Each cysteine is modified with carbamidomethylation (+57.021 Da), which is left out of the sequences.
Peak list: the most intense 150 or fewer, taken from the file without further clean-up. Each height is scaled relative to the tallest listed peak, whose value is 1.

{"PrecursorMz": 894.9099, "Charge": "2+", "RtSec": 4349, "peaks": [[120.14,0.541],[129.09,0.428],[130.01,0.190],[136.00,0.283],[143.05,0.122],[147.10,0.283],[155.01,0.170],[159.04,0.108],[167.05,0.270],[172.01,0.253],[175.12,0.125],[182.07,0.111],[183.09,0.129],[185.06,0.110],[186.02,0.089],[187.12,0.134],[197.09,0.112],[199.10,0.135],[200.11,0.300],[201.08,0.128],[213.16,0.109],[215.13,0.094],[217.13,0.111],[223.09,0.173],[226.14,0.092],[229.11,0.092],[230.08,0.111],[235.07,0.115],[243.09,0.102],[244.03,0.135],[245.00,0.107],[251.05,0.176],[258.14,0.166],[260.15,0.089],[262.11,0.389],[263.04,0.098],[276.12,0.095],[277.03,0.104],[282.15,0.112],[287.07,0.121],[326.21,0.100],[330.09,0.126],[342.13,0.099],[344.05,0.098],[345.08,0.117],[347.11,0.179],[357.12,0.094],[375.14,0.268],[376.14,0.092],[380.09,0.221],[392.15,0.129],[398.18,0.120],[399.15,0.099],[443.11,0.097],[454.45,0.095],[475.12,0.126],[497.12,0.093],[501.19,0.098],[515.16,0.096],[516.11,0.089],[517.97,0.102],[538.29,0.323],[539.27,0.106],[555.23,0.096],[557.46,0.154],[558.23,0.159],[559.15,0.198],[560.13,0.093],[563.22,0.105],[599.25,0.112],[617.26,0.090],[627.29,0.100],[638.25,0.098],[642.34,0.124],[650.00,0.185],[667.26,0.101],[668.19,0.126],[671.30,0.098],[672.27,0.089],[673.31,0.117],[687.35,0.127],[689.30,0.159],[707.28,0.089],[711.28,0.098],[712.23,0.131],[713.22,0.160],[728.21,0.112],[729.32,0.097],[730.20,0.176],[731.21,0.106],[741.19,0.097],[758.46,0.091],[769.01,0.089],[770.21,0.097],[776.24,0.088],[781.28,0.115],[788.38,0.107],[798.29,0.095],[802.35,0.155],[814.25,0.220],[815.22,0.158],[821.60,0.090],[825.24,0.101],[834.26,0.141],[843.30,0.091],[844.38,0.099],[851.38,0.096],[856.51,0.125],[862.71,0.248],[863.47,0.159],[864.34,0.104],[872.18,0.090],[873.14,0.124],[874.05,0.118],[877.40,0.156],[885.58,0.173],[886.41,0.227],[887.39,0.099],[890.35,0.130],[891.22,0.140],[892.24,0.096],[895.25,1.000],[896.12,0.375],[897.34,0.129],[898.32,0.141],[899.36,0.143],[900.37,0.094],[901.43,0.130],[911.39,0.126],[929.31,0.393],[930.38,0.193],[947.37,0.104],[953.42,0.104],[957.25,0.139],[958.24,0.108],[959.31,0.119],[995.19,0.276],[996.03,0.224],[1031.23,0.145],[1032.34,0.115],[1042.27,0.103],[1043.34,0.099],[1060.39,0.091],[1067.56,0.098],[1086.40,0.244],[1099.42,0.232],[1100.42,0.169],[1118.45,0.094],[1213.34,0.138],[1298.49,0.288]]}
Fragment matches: y1+ +K = 147.10, y2+ +D = 262.11, y3+ +L = 375.14, y4+ +Y = 538.29, y5+ +E = 667.26, y6+ +F = 814.25, y7+ +D = 929.31, y9+ +GI = 1099.42, b2+ +QA = 200.11, b3+ +F = 347.11, y1-H2O+ = 129.09, y2-H2O+ = 244.03, y3-H2O+ = 357.12, y7-H2O+ = 911.39, b2-H2O+ = 182.07, b2-NH3+ = 183.09, b3-NH3+ = 330.09, b4-H2O+ = 443.11, b5-H2O+ = 558.23, b5-NH3+ = 559.15, b8-NH3+ = 843.30, a2+ = 172.01, precursor-H2O++ = 885.58, Imm-F = 120.14, Imm-Y = 136.00, y3+ iso1 = 376.14, y4+ iso1 = 539.27, b5-NH3+ iso1 = 560.13, y7+ iso1 = 930.38, y9+ iso1 = 1100.42
Match: QAFNDNGIDFEYLDK 99%
Modifications: none | Precursor error: +2.8 ppm | Bonds covered: 10 of 14 | Species: Exaiptasia diaphana | Measured neutral mass: 1787.805 Da

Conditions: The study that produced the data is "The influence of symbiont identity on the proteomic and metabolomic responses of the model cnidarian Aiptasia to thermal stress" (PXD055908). Sampled organism(s): Exaiptasia diaphana. Host fraction separated from symbionts by centrifugation, freeze-dried; proteins from metabolite-extraction pellet by filter-aided prep (SDC, reduction, alkylation, trypsin), C18 desalting; nanoLC C18 gradient, Orbitrap Fusion Lumos DDA top-20 HCD, ion-trap MS2. Recorded for this sample: material: host tissue fraction (symbionts removed). Peptides were generated by digestion with trypsin. Spectra were acquired by HCD fragmentation; the instrument was Orbitrap Fusion Lumos. MS2 resolution: low (0.5 m/z tolerance).